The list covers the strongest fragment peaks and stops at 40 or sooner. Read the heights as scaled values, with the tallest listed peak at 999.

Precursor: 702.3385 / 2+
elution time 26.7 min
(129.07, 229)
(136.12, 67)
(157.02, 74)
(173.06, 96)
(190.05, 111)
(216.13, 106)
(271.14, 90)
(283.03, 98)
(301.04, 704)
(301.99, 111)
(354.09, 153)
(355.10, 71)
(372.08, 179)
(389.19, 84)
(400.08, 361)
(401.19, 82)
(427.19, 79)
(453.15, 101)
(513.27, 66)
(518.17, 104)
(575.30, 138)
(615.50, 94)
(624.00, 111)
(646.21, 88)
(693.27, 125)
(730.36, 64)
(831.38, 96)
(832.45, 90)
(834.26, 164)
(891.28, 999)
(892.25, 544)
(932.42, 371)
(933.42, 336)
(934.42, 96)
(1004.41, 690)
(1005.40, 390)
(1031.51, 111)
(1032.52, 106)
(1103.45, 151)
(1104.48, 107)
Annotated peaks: 157.02 y1-18 | 173.06 b2 | 283.03 b3-18 | 301.04 b3 | 372.08 a4 or y3-18 | 400.08 b4 | 401.19 b4 iso1 | 513.27 b5 | 518.17 y4 | 575.30 y5 | 646.21 y6 | 693.27 parent-18^2+ | 730.36 a8 | 834.26 y8 | 891.28 y9 | 892.25 y9 iso1 | 1004.41 y10 | 1005.40 y10 iso1 | 1103.45 y11 | 1104.48 y11 iso1
Assignment: DGQVIGMGAGQQSR
Probability correct: 0.99
Mods: none | Chemical formula: C55H94N20O21S | Precursor error: +0.1 ppm | Share of listed intensity explained: 67% | Bond coverage: 8 of 13 | Neutral mass: 1402.662 Da | Residues the ladder does not order: D1-G2, M7-G8, Q11-R14

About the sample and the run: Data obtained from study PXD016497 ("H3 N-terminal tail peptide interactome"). The biological source of the sample is Xenopus laevis. Sample conditions: material: egg extract; extract: biotinylated H3.3 N-terminal tail peptide pull-down, streptavidin beads. Enzyme used for proteolysis: trypsin. Instrument: Orbitrap Fusion (fragmentation by HCD). Fragments were measured at unit resolution, so match them within 0.5 m/z.